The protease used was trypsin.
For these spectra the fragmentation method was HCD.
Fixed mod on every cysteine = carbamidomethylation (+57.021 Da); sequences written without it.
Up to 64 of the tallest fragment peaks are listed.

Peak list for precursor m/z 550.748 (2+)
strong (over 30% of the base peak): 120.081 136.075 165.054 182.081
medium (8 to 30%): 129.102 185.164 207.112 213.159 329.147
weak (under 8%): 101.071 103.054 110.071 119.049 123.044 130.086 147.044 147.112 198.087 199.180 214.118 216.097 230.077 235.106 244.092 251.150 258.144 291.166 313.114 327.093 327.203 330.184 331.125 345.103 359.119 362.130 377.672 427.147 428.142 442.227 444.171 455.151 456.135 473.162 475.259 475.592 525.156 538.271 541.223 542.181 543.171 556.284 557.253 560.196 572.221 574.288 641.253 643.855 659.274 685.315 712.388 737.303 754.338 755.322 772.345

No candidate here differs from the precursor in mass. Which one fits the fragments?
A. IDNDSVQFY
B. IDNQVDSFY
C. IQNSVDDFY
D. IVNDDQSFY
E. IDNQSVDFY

Which one? D, IVNDDQSFY. Counting the matched b and y ions gives 4 for A, 4 for B, 4 for C, 9 for D and 4 for E.

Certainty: almost certain
Marked peaks: 120.081 = immonium F, 182.081 = y1, 136.075 = immonium Y, 185.164 = a2, 213.159 = b2, 329.147 = y2, 207.112 = internal SF-28, 345.103 = internal NDD, 230.077 = internal ND, 473.162 = internal NDDQ, 557.253 = b5, 754.338 = b7-18, 772.345 = b7, 235.106 = internal SF, 244.092 = internal DQ, 444.171 = internal VNDD, 327.203 = b3, 442.227 = b4, 313.114 = internal DQS-18, 641.253 = y5-18, 359.119 = internal DDQ, 101.071 = immonium Q, 685.315 = b6, 216.097 = internal QS, 331.125 = internal DQS, 214.118 = internal VN, 755.322 = b7-17, 198.087 = internal QS-18, 659.274 = y5